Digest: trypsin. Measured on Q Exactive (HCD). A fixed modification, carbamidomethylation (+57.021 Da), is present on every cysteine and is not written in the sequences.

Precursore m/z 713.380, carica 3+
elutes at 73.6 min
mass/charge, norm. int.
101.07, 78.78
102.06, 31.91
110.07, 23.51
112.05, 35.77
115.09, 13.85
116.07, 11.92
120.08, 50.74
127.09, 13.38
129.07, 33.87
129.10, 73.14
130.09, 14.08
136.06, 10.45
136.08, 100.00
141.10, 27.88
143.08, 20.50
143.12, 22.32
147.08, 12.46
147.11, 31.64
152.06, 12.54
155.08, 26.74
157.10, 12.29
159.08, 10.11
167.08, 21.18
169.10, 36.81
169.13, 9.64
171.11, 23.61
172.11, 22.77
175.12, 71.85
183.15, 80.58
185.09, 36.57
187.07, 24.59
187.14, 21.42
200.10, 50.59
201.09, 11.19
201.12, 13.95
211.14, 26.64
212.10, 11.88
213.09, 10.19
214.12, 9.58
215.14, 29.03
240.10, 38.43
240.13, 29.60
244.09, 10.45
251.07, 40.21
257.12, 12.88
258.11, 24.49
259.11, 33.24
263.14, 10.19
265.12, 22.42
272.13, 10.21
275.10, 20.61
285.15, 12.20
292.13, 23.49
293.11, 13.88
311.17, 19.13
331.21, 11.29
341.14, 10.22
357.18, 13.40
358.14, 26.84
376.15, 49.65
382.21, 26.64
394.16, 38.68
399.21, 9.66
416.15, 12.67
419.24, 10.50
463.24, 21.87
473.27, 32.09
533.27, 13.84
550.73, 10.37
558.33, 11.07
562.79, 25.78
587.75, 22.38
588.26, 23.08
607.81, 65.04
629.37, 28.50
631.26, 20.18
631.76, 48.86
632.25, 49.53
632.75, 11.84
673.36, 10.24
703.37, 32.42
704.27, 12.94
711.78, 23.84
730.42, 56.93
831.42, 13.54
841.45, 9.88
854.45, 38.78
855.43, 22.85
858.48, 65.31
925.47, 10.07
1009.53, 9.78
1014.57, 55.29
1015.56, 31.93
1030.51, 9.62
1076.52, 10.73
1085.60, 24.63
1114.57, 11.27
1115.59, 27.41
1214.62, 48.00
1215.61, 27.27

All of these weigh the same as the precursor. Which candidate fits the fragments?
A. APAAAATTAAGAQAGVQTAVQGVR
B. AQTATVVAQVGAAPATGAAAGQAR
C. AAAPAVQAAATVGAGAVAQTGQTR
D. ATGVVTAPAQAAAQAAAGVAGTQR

APAAAATTAAGAQAGVQTAVQGVR (A). Ion matches (b and y): 14 for A, 2 for B, 5 for C and 1 for D.

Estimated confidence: 99%
Peak annotations: 101.07 imm. Q, 141.10 a2, 169.10 b2, 175.12 y1, 240.13 b3, 311.17 b4, 331.21 y3, 382.21 b5, 558.33 y5, 629.37 y6, 730.42 y7, 841.45 y8-NH3, 854.45 b11, 858.48 y8, 925.47 b12, 1014.57 y10, 1085.60 y11